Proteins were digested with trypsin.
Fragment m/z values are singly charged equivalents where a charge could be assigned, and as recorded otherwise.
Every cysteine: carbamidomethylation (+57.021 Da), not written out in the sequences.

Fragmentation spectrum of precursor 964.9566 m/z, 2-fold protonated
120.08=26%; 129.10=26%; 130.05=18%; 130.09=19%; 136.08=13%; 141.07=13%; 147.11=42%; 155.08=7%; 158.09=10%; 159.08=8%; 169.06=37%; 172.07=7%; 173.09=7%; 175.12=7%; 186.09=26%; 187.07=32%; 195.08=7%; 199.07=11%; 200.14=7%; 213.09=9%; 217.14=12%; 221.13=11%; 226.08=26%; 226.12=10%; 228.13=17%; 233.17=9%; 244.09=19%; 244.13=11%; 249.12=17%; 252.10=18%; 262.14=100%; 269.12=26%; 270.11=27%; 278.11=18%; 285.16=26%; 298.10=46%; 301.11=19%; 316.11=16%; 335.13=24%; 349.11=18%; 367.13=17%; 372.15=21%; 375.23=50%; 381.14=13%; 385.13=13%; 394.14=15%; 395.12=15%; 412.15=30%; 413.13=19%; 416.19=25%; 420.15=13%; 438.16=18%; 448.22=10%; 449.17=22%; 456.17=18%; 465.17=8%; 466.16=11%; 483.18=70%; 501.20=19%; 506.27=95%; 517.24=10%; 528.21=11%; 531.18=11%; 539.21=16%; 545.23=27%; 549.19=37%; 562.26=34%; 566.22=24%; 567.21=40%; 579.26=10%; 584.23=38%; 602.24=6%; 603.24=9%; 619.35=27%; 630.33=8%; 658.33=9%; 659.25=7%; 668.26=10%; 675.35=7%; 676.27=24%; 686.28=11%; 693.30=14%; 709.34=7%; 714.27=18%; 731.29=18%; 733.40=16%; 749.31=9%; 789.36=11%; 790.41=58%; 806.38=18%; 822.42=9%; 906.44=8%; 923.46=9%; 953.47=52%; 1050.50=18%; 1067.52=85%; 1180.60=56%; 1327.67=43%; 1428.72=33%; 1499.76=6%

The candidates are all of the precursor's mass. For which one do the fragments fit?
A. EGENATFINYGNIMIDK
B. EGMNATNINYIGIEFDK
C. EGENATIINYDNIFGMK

Answer: A
Ion matches (b and y): 18 for A, 3 for B and 8 for C.

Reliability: high, 99%
Explained peaks: 120.08 immonium F | 129.10 y1-H2O | 130.09 y1-NH3 | 136.08 immonium Y | 147.11 y1 | 155.08 int AT-H2O | 158.09 int NA-CO | 159.08 a2 | 169.06 b2-H2O | 172.07 int GN | 173.09 int AT | 186.09 int NA | 187.07 b2 | 200.14 int IN-CO | 221.13 int TF-CO | 226.08 int EN-H2O | 228.13 int IN | 244.09 int EN | 244.13 y2-H2O | 249.12 int TF | 262.14 y2 | 278.11 int NY | 285.16 int GNI | 298.10 b3-H2O | 301.11 int GEN | 316.11 b3 | 335.13 int NYG | 372.15 int GENA | 375.23 y3 | 412.15 b4-H2O | 413.13 b4-NH3 | 416.19 int GNIM | 448.22 int INYG | 483.18 b5-H2O | 501.20 b5 | 506.27 y4 | 584.23 b6-H2O | 602.24 b6 | 619.35 y5 | 733.40 y6 | 749.31 b7 | 790.41 y7 | 953.47 y8 | 1050.50 y9-NH3 | 1067.52 y9 | 1180.60 y10 | 1327.67 y11 | 1428.72 y12 | 1499.76 y13